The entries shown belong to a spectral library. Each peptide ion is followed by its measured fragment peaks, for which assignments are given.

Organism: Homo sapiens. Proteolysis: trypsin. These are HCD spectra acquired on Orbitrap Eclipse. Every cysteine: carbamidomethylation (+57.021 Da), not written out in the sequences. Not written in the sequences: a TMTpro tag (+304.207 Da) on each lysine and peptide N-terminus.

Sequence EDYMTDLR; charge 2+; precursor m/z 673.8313
136.075 13 = Imm-Y
156.113 27
158.092 38 = y1-NH3
175.118 171 = y1
181.610 25
201.123 13
230.170 44
233.180 27
253.165 13
271.176 75 = y2-NH3
288.202 999 = y2
305.214 32 = whole tag
310.114 10
386.202 21 = y3-NH3
403.229 18 = y3
406.261 14 = a1
434.256 45 = b1
436.254 10
451.319 33
463.715 12
476.223 11
487.250 12 = y4-NH3
489.298 10
490.220 18
547.242 56
548.372 14
549.283 132 = b2
552.366 11
580.361 10
603.784 18
635.316 12 = y5
661.297 24
664.826 12 = prec-H2O++
684.350 18 = a3
712.345 111 = b3
714.409 12
798.379 235 = y6
815.391 17 = a4
843.385 60 = b4
913.405 52 = y7
926.422 12 = b5-H2O
944.432 17 = b5
1041.448 18 = b6-H2O
1059.458 249 = b6
1114.482 14
1117.491 23
1168.493 60
1171.504 23
1173.512 27
1174.513 44
1185.518 166
1185.628 20
1186.517 199
1186.629 22
1188.527 61
1188.639 11
1189.528 98
1189.643 23
1190.646 28
1191.536 186
1191.649 40
1214.512 11
1219.531 10
ID confidence: 99%

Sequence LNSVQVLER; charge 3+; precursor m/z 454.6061
158.092 65 = y1-NH3
159.076 106
167.044 43
171.112 95
175.118 408 = y1
181.611 213
182.128 72
183.112 111
195.655 59
198.086 102
200.138 88 = int. VQ-CO
210.123 66
215.138 48 = int. LE-CO
226.154 49
228.133 105 = int. VQ
230.169 72
243.133 99 = int. LE
254.673 65
269.123 132
284.159 98
287.134 149 = y2-NH3
301.184 195
304.160 134 = y2
305.213 310 = whole tag
309.697 46
310.189 44
313.683 111 = y5-H2O++
321.218 122
324.190 45
328.207 57
336.721 47
341.217 47 = int. QVL
354.212 50
382.206 59
388.286 48
388.731 158
390.302 142 = a1
400.217 124 = y3-NH3
404.281 45
417.244 363 = y3
417.293 44
418.297 644 = b1
426.292 50
435.323 69
445.756 44
451.318 383
504.345 56 = a2
508.339 644
516.312 434 = y4
532.339 616 = b2
550.386 58
579.376 214
591.376 279 = a3
601.361 495 = b3-H2O
619.371 895 = b3
626.359 164 = y5-H2O
627.344 270 = y5-NH3
636.397 260
644.370 999 = y5
651.434 56
667.393 65
690.444 51 = a4
718.439 113 = b4
743.438 68 = y6
ID confidence: 99%

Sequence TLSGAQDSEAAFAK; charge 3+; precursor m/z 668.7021
120.080 235 = Imm-F
138.068 66
181.607 105
181.614 183
185.055 53 = int. DS-H2O
191.117 76
199.071 180 = int. SE-H2O
200.102 60 = int. AQ
203.066 62 = int. DS
217.081 133 = int. SE
227.066 111
230.170 181
233.180 87
244.092 200 = int. QD
288.119 89 = int. SEA
294.687 94
296.087 57
305.214 315 = whole tag
313.114 131
314.098 165 = int. DSE-H2O
323.198 298
332.108 56 = int. DSE
336.220 223
367.721 399
372.151 65 = int. GAQD
388.287 58
406.262 258 = b1
422.745 61
431.751 112
440.282 327
442.156 73
451.319 870 = y1
459.182 55
468.277 847
471.746 65
480.259 175
489.264 198
501.335 53 = b2-H2O
514.770 60
519.346 395 = b2
521.354 57
522.357 926 = y2
523.775 93
532.780 150
553.367 127
581.361 404
587.270 163
588.296 171
588.368 74 = b3-H2O
606.378 423 = b3
640.398 147
645.388 121 = b4-H2O
663.399 948 = b4
706.441 143 = a5
734.436 999 = b5
740.462 289 = y4
811.499 141 = y5
834.499 60 = a6
862.495 394 = b6
977.521 380 = b7
1046.542 79 = b8-H2O
1064.552 69 = b8
1193.594 56 = b9
1314.614 122
ID confidence: 99%

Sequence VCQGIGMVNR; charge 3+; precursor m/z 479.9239
113.071 24
116.016 36
143.117 43
157.071 16
158.092 34 = y1-NH3
161.074 30 = int. GM-CO
175.118 122 = y1
178.064 29
181.607 17
181.614 20
188.647 80
189.069 37 = int. GM
198.087 19
214.118 22 = int. VN
230.169 23
237.155 26
238.081 23
250.138 17
255.108 36
268.662 24
272.069 19
272.134 112 = y2-NH3
282.659 122
288.137 22 = int. GMV
289.096 40 = int. CQ
289.161 50 = y2
291.173 56
301.184 64
305.213 98 = whole tag
323.224 94
329.695 46
354.176 31
371.202 40 = y3-NH3
375.199 107
376.287 149 = a1
388.229 130 = y3
403.279 36
404.281 626 = b1
421.308 98
470.799 22
473.303 114
490.329 39
519.269 86 = y4
536.317 49 = a2
538.350 23
559.264 56 = y5-NH3
564.311 220 = b2
576.290 999 = y5
581.338 51
645.350 21
648.350 31
659.345 22
664.373 27 = a3
689.373 121 = y6
692.369 102 = b3
704.370 18
716.387 24
721.395 28 = a4
732.364 70 = b4-NH3
746.395 214 = y7
748.388 19
749.391 404 = b4
857.426 27 = y8-NH3
874.453 28 = y8
ID confidence: 99%

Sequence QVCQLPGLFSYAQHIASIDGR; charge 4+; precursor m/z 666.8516
110.071 102 = Imm-H
120.080 185 = Imm-F
136.075 117 = Imm-Y
155.081 315 = int. PG
181.611 445
232.139 647 = y2
240.169 86
266.673 161
268.164 388 = int. LPG
275.187 148
289.095 276 = int. CQ
301.184 297
305.213 120 = whole tag
346.688 168
347.166 94 = y3
358.715 110
365.213 102
387.238 150
403.224 86
418.297 126
433.271 999 = b1
434.734 92 = y8++
438.242 102
451.318 252
467.259 98
504.345 84 = a2
508.340 167
531.381 129
532.340 992 = b2
547.282 171 = y5
601.360 196
618.318 564 = y6
633.388 84
655.407 143
656.410 147
659.329 170 = y12++
682.334 119
692.369 366 = b3
709.397 148
731.402 309 = y7
732.863 239 = y13++
734.433 115
789.402 108 = y14++
792.433 175 = a4
817.915 196 = y15++
820.428 932 = b4
836.411 95
837.409 215
866.441 676 = y16++
868.460 504 = y8
918.452 110
933.511 222 = b5
935.460 296
936.463 421
950.492 118
967.452 90
996.517 281 = y9
1001.480 128
1067.554 429 = y10
1114.565 85
1151.572 120
1230.617 220 = y11
1317.650 314 = y12
1464.716 133 = y13
ID confidence: 99%